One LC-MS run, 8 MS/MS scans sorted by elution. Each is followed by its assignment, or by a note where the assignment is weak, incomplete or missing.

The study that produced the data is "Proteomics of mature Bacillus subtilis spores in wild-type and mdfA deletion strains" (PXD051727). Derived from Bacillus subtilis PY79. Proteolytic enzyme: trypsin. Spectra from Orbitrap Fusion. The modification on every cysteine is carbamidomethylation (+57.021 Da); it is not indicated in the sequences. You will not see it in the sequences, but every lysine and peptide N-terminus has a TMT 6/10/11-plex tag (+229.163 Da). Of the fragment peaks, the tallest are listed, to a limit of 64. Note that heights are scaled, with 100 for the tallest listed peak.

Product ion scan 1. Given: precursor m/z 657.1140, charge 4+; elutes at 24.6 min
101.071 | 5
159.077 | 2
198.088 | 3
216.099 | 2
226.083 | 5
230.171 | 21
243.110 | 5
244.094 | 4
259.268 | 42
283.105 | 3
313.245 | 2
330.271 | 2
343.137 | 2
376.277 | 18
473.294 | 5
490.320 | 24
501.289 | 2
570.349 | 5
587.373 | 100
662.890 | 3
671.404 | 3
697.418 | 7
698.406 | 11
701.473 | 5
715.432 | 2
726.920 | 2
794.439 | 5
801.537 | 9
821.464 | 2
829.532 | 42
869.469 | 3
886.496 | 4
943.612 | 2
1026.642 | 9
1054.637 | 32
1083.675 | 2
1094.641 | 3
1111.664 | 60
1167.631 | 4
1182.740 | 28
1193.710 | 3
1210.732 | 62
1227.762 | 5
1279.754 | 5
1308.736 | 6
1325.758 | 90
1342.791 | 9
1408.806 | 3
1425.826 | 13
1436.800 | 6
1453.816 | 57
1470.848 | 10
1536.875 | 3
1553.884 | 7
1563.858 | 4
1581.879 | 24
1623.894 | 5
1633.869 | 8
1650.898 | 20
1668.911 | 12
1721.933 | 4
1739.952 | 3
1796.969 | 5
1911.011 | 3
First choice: NKQPQGVN[+0.9840]QQSAGNQPNK
Posterior probability: 0.45
Next best: NKQPQGVNQQ[+0.9840]SAGNQPNK (confidence 0.40); NKQPQGVNQ[+0.9840]QSAGNQPNK (confidence 0.15)
Marked peaks (top candidate): 101.071 Q immonium | 159.077 internal SA | 198.088 internal QS-H2O | 216.099 internal QS | 230.171 cleaved tag | 243.110 internal NQ | 244.094 internal N[+0.9840]Q | 376.277 y1 | 473.294 y2-NH3 | 490.320 y2 | 570.349 y3-NH3 | 587.373 y3 | 697.418 y4-H2O | 698.406 y4-NH3 | 701.473 b2 | 715.432 y4 | 801.537 a3 | 829.532 b3 | 869.469 y6-NH3 | 886.496 y6 | 1026.642 a5 | 1054.637 b5 | 1083.675 a6 | 1094.641 b6-NH3 | 1111.664 b6 | 1182.740 a7 | 1193.710 b7-NH3 | 1210.732 b7 | 1308.736 b8-NH3 | 1325.758 b8 | 1425.826 a9 | 1436.800 b9-NH3 | 1453.816 b9 | 1553.884 a10 | 1563.858 b10-H2O | 1581.879 b10 | 1650.898 b11-H2O | 1668.911 b11 | 1721.933 b12-H2O | 1739.952 b12 | 1796.969 b13 | 1911.011 b14

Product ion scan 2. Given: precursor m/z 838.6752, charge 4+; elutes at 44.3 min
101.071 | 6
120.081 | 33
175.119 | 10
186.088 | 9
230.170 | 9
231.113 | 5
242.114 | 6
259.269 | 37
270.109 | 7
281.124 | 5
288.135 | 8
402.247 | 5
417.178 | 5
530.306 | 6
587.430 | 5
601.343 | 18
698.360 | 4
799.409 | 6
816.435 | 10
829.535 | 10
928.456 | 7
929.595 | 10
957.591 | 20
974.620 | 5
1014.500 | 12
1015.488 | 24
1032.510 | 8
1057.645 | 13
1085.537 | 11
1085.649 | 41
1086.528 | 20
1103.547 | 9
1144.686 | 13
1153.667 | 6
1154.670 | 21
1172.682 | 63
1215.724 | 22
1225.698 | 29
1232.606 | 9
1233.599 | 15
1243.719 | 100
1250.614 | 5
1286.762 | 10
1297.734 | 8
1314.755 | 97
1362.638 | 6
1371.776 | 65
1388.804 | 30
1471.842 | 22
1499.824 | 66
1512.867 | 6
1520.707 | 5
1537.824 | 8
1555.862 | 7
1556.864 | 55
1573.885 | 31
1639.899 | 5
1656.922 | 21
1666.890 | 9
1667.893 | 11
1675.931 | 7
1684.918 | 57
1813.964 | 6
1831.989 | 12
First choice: unknown

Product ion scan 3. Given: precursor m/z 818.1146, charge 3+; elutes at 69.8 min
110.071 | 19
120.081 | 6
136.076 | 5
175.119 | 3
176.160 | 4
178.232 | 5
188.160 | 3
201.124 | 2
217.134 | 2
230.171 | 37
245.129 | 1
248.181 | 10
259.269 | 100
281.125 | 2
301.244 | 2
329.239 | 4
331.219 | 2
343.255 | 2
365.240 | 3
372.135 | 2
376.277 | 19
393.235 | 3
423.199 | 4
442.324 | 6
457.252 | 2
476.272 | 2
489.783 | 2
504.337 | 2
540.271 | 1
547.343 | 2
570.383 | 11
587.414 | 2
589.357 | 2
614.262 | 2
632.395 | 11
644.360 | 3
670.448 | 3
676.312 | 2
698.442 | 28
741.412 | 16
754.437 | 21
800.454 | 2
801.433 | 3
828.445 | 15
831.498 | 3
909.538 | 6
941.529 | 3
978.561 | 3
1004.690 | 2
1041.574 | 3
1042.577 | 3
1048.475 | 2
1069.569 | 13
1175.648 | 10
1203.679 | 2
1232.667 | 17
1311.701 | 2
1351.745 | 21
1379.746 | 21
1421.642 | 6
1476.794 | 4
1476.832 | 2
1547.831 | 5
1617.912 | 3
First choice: VLQQPNCLEVTISPN[-17.0265]GNK
Posterior probability: 0.70
Marked peaks: 230.171 cleaved tag | 301.244 a1 | 329.239 b1 | 372.135 internal PNC | 376.277 y1 | 442.324 b2 | 547.343 y3 | 570.383 b3 | 614.262 internal PNCLE | 644.360 y4 | 670.448 a4 | 698.442 b4 | 741.412 y5 | 828.445 y6 | 909.538 b6 | 941.529 y7 | 1041.574 a7 | 1042.577 y8 | 1069.569 b7 | 1311.701 b9

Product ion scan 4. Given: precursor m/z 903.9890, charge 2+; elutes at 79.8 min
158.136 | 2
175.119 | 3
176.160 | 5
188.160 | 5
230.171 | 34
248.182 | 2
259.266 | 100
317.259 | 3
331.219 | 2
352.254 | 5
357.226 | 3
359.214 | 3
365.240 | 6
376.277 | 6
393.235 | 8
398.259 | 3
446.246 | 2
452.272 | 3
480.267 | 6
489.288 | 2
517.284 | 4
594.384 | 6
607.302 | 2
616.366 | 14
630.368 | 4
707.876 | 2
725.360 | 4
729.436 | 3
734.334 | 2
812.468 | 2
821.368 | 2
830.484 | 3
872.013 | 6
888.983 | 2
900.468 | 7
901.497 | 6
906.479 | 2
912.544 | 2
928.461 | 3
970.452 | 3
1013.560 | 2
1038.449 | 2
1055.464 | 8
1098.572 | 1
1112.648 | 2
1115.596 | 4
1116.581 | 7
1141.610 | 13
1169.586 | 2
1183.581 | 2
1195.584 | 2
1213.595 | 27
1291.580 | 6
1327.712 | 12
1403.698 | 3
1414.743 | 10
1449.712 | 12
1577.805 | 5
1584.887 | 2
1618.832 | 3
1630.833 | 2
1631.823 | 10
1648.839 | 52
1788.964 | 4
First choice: YSPISELGDFAK with a sodium ion in place of a proton (+21.982 Da) (unlocalised)
Posterior probability: 0.40
Marked peaks: 230.171 cleaved tag | 365.240 a1 | 376.277 y1 | 393.235 b1 | 452.272 a2 | 480.267 b2 | 594.384 y3 | 707.876 y11^2+ | 901.497 y6 | 906.479 b6 | 1195.584 b9-H2O | 1213.595 b9 | 1327.712 y10 | 1414.743 y11

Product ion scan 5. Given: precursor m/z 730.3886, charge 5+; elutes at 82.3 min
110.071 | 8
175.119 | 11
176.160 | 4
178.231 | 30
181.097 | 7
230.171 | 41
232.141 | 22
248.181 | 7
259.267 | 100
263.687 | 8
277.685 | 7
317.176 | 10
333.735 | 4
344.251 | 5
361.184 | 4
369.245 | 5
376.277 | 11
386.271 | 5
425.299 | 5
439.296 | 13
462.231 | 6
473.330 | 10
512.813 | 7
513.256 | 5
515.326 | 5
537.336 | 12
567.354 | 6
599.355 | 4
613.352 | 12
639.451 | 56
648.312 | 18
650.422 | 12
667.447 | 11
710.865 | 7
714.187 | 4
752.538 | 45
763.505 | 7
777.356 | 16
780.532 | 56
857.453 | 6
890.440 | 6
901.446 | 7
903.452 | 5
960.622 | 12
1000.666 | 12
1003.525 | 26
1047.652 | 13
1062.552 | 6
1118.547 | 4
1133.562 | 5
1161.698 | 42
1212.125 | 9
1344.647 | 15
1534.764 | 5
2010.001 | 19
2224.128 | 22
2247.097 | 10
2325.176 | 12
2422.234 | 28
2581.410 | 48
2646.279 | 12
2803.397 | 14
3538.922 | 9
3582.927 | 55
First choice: RPAILPM[+15.9949]SNPTTLSEAKPEDLIEWTEGR plus a sodium ion in place of a proton (+21.982 Da), site not determined
Posterior probability: 0.90
Marked peaks: 175.119 y1 | 181.097 y3^2+ | 230.171 cleaved tag | 232.141 y2 | 277.685 b3^2+ | 361.184 y3 | 386.271 b1 | 439.296 b6^2+ | 462.231 y4 | 512.813 b7^2+ | 537.336 b3-NH3 | 613.352 b9^2+ | 639.451 a4 | 648.312 y5 | 650.422 b4-NH3 | 667.447 b4 | 752.538 a5 | 763.505 b5-NH3 | 777.356 y6 | 780.532 b5 | 890.440 y7 | 960.622 b7-CH4SO | 1003.525 y8 | 1047.652 b8-CH4SO | 1062.552 y16^2+ | 1118.547 y9 | 1161.698 b9-CH4SO | 1212.125 y19^2+ | 2581.410 b20-CH4SO

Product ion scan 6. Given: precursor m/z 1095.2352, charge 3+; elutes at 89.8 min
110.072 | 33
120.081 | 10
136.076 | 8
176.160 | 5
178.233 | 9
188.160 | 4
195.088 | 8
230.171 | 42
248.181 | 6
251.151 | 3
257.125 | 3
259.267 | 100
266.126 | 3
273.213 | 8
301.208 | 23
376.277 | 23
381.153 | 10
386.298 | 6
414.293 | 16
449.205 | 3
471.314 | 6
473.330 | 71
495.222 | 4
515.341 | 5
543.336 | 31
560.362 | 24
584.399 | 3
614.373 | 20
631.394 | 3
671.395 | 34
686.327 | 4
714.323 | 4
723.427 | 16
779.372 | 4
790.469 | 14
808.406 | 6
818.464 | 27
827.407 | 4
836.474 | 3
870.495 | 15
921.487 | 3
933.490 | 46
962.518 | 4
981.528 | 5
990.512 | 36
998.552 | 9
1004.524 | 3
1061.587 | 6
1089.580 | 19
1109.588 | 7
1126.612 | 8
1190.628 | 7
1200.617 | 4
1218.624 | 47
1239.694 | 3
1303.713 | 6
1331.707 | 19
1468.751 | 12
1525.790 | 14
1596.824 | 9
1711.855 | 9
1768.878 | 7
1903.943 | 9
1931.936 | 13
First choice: AIEAGFDGVEIHGAN[+0.9840]GYLIQQFYSPK
Posterior probability: 0.98
Chemical formula: C146[13C]8H229N33[15N]2O44 | Bond coverage: 24 of 25 | Order not shown by the fragments: H12-G13
Marked peaks: 110.072 H immonium | 120.081 F immonium | 136.076 Y immonium | 195.088 internal HG | 230.171 cleaved tag | 251.151 internal IH | 257.125 internal QQ | 266.126 internal HGA | 273.213 a1 | 301.208 b1 | 376.277 y1 | 381.153 internal HGAN[+0.9840] | 386.298 a2 | 414.293 b2 | 449.205 internal N[+0.9840]GYL | 473.330 y2 | 495.222 internal FYSP | 515.341 a3 | 543.336 b3 | 560.362 y3 | 614.373 b4 | 671.395 b5 | 723.427 y4 | 790.469 a6 | 818.464 b6 | 870.495 y5 | 933.490 b7 | 962.518 a8 | 981.528 y6-NH3 | 990.512 b8 | 998.552 y6 | 1061.587 a9 | 1089.580 b9 | 1109.588 y7-NH3 | 1126.612 y7 | 1190.628 a10 | 1200.617 b10-H2O | 1218.624 b10 | 1239.694 y8 | 1303.713 a11 | 1331.707 b11 | 1525.790 b13 | 1596.824 b14 | 1711.855 b15 | 1768.878 b16 | 1903.943 a17 | 1931.936 b17

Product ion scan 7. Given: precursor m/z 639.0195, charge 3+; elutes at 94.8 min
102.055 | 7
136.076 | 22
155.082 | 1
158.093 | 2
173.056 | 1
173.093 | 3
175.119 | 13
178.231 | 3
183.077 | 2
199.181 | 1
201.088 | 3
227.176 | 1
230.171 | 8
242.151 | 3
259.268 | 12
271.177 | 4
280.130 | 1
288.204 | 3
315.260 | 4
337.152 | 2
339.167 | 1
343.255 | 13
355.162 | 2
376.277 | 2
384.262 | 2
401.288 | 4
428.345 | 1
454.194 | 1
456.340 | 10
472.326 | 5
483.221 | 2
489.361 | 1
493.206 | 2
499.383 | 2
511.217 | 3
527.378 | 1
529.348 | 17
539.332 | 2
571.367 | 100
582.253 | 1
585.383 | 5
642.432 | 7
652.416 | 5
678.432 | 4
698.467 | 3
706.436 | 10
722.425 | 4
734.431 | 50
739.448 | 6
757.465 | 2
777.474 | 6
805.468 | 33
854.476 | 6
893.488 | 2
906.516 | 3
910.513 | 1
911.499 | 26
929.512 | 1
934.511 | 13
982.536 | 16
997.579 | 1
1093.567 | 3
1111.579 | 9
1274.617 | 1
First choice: LLDYAEAGD[-18.0106]NIGALLR
Posterior probability: 0.75
Marked peaks: 102.055 E immonium | 136.076 Y immonium | 158.093 y1-NH3 | 173.093 internal AE-CO | 175.119 y1 | 183.077 internal AE-H2O | 199.181 internal LL-CO | 201.088 internal AE | 227.176 internal LL | 230.171 cleaved tag | 242.151 internal IGA | 271.177 y2-NH3 | 288.204 y2 | 315.260 a1 | 343.255 b1 | 384.262 y3-NH3 | 401.288 y3 | 428.345 a2 | 456.340 b2 | 472.326 y4 | 529.348 y5 | 571.367 b3 | 642.432 y6 | 706.436 a4 | 734.431 b4 | 739.448 y7-NH3 | 777.474 a5 | 805.468 b5 | 893.488 y9-NH3 | 906.516 a6 | 910.513 y9 | 934.511 b6 | 1093.567 y11-NH3

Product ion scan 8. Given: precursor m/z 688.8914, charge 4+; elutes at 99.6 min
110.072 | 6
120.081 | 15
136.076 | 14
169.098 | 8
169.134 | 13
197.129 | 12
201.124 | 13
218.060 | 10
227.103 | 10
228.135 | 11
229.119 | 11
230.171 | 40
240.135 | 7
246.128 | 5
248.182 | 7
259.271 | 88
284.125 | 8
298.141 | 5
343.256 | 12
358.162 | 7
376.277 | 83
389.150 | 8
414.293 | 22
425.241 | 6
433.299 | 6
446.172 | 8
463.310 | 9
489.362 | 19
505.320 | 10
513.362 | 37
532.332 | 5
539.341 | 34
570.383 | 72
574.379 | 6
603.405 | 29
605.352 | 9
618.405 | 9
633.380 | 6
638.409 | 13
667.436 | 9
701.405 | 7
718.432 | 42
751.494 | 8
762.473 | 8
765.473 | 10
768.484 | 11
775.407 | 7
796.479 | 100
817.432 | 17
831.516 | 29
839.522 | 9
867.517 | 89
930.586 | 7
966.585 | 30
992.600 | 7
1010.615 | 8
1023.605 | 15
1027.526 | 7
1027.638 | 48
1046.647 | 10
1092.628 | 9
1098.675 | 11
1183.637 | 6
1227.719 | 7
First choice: IAVGPEAVGCIDIEAPVIDNLK at M+1
Posterior probability: 0.99
Chemical formula: C117[13C]8H209N27[15N]2O37S | Bond coverage: 19 of 21 | Order not shown by the fragments: I11-I13
Marked peaks: 169.098 internal AP | 169.134 internal PV-CO | 197.129 internal PV | 201.124 internal ID-CO | 218.060 internal GC | 227.103 internal PE | 228.135 internal NL | 229.119 internal ID | 230.171 cleaved tag | 284.125 internal GPE | 298.141 internal PEA | 343.256 b1 | 358.162 internal DIE | 376.277 y1 | 389.150 internal CID | 414.293 b2 | 425.241 internal PVID | 446.172 internal GCID | 489.362 y2 | 505.320 y7-H2O^2+ | 513.362 b3 | 570.383 b4 | 603.405 y3 | 605.352 y9-H2O^2+ | 667.436 b5 | 701.405 y4-NH3 | 718.432 y4 | 768.484 a6 | 796.479 b6 | 831.516 y5 | 839.522 a7 | 867.517 b7 | 930.586 y6 | 966.585 b8 | 1010.615 y7-NH3 | 1023.605 b9 | 1027.638 y7 | 1098.675 y8 | 1183.637 b10 | 1227.719 y9